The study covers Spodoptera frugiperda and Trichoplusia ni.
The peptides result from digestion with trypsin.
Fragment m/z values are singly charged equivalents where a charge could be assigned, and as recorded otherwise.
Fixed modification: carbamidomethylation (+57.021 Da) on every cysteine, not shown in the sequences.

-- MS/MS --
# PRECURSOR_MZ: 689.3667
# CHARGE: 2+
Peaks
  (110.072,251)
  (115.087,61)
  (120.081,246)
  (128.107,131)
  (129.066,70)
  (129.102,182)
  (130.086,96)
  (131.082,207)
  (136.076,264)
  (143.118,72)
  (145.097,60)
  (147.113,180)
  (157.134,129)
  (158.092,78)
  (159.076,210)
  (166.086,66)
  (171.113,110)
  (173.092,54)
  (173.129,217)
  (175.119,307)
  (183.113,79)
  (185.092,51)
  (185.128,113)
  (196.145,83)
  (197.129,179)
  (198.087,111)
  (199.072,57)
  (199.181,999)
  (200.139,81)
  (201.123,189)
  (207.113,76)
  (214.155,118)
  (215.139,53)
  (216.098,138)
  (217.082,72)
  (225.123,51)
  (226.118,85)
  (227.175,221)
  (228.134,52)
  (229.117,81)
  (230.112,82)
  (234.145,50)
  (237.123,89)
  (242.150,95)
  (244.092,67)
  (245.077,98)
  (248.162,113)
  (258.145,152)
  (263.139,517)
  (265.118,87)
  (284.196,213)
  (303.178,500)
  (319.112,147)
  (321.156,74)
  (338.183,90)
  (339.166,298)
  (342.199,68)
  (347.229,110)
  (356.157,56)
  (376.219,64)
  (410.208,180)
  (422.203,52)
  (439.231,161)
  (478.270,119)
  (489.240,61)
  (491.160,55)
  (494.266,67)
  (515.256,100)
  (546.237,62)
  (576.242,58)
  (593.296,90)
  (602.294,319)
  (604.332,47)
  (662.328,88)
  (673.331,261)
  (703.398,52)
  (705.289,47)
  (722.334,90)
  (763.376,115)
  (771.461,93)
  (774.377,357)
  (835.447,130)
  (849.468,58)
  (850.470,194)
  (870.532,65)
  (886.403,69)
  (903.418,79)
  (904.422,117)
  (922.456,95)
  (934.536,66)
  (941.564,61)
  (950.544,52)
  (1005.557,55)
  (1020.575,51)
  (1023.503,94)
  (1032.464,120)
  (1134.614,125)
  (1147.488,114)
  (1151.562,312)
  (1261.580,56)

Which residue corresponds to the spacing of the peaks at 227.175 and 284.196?
Here the gap is 57.021, a match for glycine (G) with its residue mass of 57.021.

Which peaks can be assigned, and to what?
147.113 y1 +K | 248.162 y2 +T | 347.229 y3 +V | 478.270 y4 +M | 593.296 y5 +D | 722.334 y6 +E | 922.456 y8 +SL | 1023.503 y9 +T | 1151.562 y11 +GA | 227.175 b2 +II | 284.196 b3 +G | 129.102 y1-H2O | 130.086 y1-NH3 | 199.181 a2 | 230.112 internal-GAT | 242.150 internal-IGA

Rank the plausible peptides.
1) IIGATSLEDMVTK | very high, 99%

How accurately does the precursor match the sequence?
The mass error is -2.4 ppm, as the calculated m/z is 689.3683.

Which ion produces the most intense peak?
At m/z 199.181 the ion is a2, which denotes the first 2 residues (II), charge 1+, minus CO.

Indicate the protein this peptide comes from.
6-phosphogluconate dehydrogenase, decarboxylating (LOC118264560, A0A9R0CXX4, Spodoptera frugiperda), residues 54 to 66.

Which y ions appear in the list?
y1, y2, y3, y4, y5, y6, y8, y9 and y11.